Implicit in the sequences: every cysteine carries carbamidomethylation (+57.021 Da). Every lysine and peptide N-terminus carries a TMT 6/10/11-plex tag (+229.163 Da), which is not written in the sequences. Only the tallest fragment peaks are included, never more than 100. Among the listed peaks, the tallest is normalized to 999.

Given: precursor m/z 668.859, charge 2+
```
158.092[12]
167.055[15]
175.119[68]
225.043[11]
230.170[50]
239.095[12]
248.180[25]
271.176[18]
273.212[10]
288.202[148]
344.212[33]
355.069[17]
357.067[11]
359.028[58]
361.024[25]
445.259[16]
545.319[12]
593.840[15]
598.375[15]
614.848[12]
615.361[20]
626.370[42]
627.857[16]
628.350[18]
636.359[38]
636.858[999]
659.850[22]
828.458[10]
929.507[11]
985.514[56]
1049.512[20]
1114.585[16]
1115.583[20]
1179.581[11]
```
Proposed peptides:
  NTGLSM[Oxidation]AEIR [0.99]
PTMs: oxidation on M6
Elemental formula: C52[13C]4H98N15[15N]O19S
Neutral mass: 1335.703 Da
Order taken from the database: G3-L4, S5-E8
Interpreted peaks:
- 158.09: y1-NH3
- 175.12: y1
- 230.17: intact tag
- 271.18: y2-NH3
- 288.20: y2
- 344.21: b1
- 445.26: b2
- 615.36: b4
- 636.86: precursor-CH4SO 2+
- 659.85: precursor-H2O 2+
- 828.46: y8-CH4SO
- 929.51: y9-CH4SO
- 985.51: b8-CH4SO
- 1049.51: b8

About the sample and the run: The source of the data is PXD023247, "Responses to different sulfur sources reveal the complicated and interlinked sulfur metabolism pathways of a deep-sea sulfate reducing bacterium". Species sampled: Oceanidesulfovibrio marinus. The digestion used trypsin. Recorded with HCD fragmentation (instrument: Q Exactive Plus).